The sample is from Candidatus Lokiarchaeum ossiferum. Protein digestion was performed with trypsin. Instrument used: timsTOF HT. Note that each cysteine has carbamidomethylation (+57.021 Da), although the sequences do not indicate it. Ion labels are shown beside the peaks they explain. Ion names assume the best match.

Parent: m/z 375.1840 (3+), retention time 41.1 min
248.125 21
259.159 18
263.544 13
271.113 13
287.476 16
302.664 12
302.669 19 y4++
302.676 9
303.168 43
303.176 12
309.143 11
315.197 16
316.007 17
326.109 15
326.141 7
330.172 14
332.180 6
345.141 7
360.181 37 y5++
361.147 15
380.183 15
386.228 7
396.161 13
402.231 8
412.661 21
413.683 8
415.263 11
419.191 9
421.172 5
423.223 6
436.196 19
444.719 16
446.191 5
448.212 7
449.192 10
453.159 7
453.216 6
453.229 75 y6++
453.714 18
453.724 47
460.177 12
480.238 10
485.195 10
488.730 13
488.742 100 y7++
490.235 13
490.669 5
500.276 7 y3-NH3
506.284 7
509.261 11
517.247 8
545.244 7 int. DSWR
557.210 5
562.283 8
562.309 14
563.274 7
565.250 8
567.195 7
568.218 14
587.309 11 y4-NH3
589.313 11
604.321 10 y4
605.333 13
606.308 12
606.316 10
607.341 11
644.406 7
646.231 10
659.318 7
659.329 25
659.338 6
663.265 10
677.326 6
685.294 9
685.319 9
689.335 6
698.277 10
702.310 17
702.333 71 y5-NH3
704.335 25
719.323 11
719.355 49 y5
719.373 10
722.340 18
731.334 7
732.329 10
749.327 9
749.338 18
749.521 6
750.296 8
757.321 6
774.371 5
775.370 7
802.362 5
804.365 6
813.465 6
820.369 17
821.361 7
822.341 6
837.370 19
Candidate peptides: {"FAWDSWRR": 0.90}
Modified residues: none; Molecular formula: C53H70N16O12; Calculated monoisotopic mass: 1122.5359 Da; Precursor mass error: -5.1 ppm; Explained intensity: 27%; Bonds covered: 4 of 7; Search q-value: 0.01; From protein: pyruvate, phosphate dikinase (NEF87_001511, A0ABY6HRP1); Residues: 134-141; Taxon: Candidatus Lokiarchaeum; Precursor neutral mass: 1122.530 Da; Order not shown by the fragments: S5-R8